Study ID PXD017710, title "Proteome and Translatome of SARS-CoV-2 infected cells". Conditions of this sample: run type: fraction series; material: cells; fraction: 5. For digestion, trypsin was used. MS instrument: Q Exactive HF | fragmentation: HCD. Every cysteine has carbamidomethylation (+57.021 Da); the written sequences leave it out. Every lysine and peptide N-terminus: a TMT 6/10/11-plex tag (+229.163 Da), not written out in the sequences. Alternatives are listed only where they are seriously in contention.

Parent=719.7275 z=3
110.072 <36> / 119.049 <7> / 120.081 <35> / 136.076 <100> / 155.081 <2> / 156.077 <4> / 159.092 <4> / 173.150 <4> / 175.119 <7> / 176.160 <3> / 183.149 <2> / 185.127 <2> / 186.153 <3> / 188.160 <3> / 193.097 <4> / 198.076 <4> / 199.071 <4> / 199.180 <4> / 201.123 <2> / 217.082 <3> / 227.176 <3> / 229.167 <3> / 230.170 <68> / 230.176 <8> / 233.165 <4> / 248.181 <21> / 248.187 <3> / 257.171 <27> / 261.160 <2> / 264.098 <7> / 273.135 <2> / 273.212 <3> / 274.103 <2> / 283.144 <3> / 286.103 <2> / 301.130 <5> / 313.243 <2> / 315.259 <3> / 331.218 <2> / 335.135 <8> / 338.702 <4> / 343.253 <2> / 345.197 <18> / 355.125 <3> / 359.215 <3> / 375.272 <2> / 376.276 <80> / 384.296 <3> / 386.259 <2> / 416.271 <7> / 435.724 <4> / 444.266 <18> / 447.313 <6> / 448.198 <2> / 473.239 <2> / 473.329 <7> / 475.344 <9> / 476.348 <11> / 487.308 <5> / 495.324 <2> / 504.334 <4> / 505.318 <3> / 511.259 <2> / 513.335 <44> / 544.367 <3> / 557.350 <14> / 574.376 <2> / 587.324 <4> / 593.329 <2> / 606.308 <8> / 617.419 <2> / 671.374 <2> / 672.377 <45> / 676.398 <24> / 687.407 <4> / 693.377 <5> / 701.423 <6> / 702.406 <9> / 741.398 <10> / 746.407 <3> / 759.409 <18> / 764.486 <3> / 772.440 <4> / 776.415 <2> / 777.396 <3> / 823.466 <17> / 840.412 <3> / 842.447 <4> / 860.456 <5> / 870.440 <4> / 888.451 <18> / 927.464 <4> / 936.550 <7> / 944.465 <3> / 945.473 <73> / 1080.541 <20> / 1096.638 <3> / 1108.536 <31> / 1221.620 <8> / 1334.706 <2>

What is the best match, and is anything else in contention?
DVLDSEGYLLFYHK
Chance of being right: 99%
Also possible: none

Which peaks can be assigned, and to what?
110.072 [imm(H)] | 120.081 [imm(F)] | 136.076 [imm(Y)] | 199.071 [int(SE-H2O)] | 199.180 [int(LL-CO)] | 217.082 [int(SE)] | 227.176 [int(LL)] | 230.170 [cleaved tag] | 233.165 [int(LF-CO)] | 257.171 [y2++] | 261.160 [int(LF)] | 273.135 [int(YH-CO)] | 274.103 [int(SEG)] | 301.130 [int(YH)] | 338.702 [y3++] | 345.197 [b1] | 376.276 [y1] | 416.271 [a2] | 444.266 [b2] | 448.198 [int(FYH)] | 495.324 [y2-H2O] | 513.335 [y2] | 557.350 [b3] | 672.377 [b4] | 676.398 [y3] | 741.398 [b5-H2O] | 759.409 [b5] | 823.466 [y4] | 860.456 [a6] | 870.440 [b6-H2O] | 888.451 [b6] | 927.464 [b7-H2O] | 936.550 [y5] | 945.473 [b7] | 1080.541 [a8] | 1108.536 [b8] | 1221.620 [b9] | 1334.706 [b10]

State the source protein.
Ubiquitin carboxyl-terminal hydrolase 27 (USP27X, A6NNY8), residues 407 to 420; number of other genes with the same peptide: 1.